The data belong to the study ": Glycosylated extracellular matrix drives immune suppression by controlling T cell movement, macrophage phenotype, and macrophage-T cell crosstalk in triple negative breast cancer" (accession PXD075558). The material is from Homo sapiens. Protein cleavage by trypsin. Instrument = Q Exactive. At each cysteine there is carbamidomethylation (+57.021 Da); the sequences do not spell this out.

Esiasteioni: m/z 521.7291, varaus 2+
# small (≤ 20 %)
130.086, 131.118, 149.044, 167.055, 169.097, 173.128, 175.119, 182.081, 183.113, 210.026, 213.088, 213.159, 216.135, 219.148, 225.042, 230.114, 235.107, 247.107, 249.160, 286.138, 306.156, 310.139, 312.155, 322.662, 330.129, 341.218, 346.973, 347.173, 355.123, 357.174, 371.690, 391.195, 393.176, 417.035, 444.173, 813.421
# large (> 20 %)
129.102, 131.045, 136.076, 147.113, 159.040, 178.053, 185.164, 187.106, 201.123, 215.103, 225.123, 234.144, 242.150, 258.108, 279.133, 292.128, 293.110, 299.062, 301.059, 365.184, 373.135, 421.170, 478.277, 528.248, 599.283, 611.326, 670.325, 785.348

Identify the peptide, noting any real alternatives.
[+43.0058]-DVDAAYMSK
Conf.: strong, 90%

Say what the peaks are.
147.11 = y1, 234.14 = y2, 365.18 = y3, 528.25 = y4, 599.28 = y5, 670.33 = y6, 785.35 = y7, 393.18 = y7++, 159.04 = b1, 258.11 = b2, 373.14 = b3, 444.17 = b4, 129.10 = y1-H2O, 130.09 = y1-NH3, 216.14 = y2-H2O, 347.17 = y3-H2O, 355.12 = b3-H2O, 131.05 = a1, 230.11 = a2, 187.11 = int. VD-CO, 215.10 = int. VD, 235.11 = int. AY, 286.14 = int. VDA, 357.17 = int. VDAA, 421.17 = int. DAAY, 136.08 = imm(Y)

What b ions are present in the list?
b1, b2, b3 and b4.

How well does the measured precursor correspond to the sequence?
The computed m/z is 521.7291; the error is therefore -0.1 ppm.

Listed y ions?
y1, y2, y3, y4, y5, y6 and y7.

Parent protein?
Keratin, type II cytoskeletal 7 (KRT7, P08729), residues 200 to 208.